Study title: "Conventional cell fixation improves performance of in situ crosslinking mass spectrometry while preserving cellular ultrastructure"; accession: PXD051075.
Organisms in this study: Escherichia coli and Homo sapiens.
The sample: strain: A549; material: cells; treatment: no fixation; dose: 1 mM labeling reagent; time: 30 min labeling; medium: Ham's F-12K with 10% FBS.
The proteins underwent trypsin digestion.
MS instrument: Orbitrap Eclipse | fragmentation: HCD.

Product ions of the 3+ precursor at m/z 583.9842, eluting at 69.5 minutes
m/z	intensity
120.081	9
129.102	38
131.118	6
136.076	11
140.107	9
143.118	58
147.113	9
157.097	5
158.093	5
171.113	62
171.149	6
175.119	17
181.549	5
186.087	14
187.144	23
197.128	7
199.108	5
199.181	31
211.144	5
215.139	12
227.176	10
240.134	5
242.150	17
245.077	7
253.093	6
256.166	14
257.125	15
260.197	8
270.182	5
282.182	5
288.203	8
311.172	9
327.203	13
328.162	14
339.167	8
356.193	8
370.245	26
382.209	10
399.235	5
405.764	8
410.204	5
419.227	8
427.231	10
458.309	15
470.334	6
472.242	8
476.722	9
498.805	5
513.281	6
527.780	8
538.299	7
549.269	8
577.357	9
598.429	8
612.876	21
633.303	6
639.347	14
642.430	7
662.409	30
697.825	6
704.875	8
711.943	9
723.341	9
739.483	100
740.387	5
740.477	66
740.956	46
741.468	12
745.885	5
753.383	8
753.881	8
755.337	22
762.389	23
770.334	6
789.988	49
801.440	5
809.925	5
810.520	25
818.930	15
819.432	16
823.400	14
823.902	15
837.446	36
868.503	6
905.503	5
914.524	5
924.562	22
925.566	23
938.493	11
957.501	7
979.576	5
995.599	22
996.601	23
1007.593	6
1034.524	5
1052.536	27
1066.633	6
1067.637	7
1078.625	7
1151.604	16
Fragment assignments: 175.119 y1 | 538.299 y4 | 639.347 y5 | 740.387 y6 | 837.446 y7 | 419.227 y7++ | 938.493 y8 | 1052.536 y9 | 1151.604 y10 | 704.875 y12++ | 762.389 y13++ | 818.930 y14++ | 227.176 b2 | 158.093 y1-NH3 | 311.172 y5-H2O++ | 819.432 y7-H2O | 1034.524 y9-H2O | 753.383 y13-H2O++ | 753.881 y13-NH3++ | 809.925 y14-H2O++ | 199.181 a2 | 472.242 int(N[Deamidated]EKV) | 136.076 imm(Y)
ID: ILN[Deamidated]EKVNTPTTTVYR
Confidence in the match: 99%
Formula: C77H128N20O26
Theoretical neutral mass: 1748.9309 Da
Matched intensity: 21%
Bond coverage: 11 of 14
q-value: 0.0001
Protein: Threonine--tRNA ligase 1, cytoplasmic (TARS1, P26639)
Organism: Homo sapiens
Measured neutral mass: 1748.931 Da
Stretches of unproven order: E4-K5, T12-Y14